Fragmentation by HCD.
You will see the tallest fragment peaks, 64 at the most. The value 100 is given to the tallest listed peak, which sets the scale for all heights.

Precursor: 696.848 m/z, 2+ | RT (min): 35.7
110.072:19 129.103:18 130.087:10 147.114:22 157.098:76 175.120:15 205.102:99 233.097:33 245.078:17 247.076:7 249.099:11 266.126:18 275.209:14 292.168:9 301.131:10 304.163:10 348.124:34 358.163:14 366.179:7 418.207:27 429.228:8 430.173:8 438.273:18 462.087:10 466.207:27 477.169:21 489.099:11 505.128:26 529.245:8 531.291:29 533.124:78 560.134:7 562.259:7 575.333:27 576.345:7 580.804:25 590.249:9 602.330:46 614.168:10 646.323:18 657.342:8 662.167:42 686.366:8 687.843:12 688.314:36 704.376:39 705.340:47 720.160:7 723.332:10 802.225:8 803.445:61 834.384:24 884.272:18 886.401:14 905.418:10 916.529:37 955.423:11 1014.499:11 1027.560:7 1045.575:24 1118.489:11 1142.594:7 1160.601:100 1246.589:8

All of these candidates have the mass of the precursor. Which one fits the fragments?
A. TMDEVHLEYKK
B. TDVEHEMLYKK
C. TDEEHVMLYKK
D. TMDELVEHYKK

The answer is D. For the b and y ions, the match counts are 14 for A, 7 for B, 7 for C and 18 for D.

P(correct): 99%
Interpreted peaks:
110.072,immonium H
129.103,y1-H2O+
130.087,y1-NH3+
147.114,y1+
205.102,a2+
233.097,b2+
245.078,int DE
247.076,int MD
275.209,y2+
292.168,int YK
301.131,int HY
348.124,b3+
358.163,int DEL
366.179,int VEH
429.228,int HYK
430.173,int EHY
438.273,y3+
477.169,b4+
529.245,int VEHY
562.259,a5+
575.333,y4+
580.804,y9++
590.249,b5+
646.323,y10++
686.366,y5-H2O+
687.843,prec-H2O++
704.376,y5+
803.445,y6+
916.529,y7+
955.423,b8+
1027.560,y8-H2O+
1045.575,y8+
1118.489,b9+
1142.594,y9-H2O+
1160.601,y9+
1246.589,b10+